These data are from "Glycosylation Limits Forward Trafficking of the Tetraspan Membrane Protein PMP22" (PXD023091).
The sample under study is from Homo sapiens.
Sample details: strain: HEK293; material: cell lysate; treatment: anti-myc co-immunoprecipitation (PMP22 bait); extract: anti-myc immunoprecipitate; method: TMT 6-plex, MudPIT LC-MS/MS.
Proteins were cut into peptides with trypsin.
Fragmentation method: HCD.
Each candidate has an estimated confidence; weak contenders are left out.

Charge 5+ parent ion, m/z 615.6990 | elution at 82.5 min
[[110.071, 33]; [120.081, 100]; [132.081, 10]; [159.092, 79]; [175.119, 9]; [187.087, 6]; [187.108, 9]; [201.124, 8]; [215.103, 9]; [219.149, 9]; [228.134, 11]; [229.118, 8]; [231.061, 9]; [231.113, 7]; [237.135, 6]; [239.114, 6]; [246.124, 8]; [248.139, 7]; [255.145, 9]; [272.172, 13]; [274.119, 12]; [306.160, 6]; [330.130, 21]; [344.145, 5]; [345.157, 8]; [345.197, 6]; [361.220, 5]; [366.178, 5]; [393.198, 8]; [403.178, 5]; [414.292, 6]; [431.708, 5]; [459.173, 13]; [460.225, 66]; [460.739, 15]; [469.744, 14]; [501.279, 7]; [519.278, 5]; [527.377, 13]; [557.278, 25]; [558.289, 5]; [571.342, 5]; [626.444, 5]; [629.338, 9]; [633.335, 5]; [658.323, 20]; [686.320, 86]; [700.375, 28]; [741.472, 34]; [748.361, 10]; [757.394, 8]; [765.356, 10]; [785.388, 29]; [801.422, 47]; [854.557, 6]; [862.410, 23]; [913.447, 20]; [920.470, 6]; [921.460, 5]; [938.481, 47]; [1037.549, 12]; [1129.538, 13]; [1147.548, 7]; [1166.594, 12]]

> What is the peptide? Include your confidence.
[+229.1629]-DDPEVQFSWFVDDVEVHTAQTQPR (near certain)

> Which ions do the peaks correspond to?
120.081  imm(F)
686.320  b4+
159.092  imm(W)
460.225  b2+
938.481  y8+
801.422  y7+
110.071  imm(H)
785.388  b5+
700.375  y6+
557.278  b3+
330.130  VDD internal
913.447  b6+
658.323  a4+
460.739  y8-H2O++
469.744  y8++
272.172  y2+
1129.538  b8-H2O+
459.173  DDVE internal
1166.594  y10+
1037.549  y9+
274.119  SW internal
228.134  VQ internal
748.361  y13++
215.103  VD internal
255.145  y2-NH3+
629.338  y5+
175.119  y1+
187.108  VD-CO internal
231.061  DD internal
757.394  a5+
229.118  EV internal
201.124  EV-CO internal
246.124  SW-CO internal
501.279  y4+
1147.548  b8+
239.114  HT internal
345.197  b1+
237.135  VH internal
920.470  y8-H2O+
344.145  DVE internal
633.335  y11++
366.178  EVH internal
921.460  y8-NH3+
519.278  y9++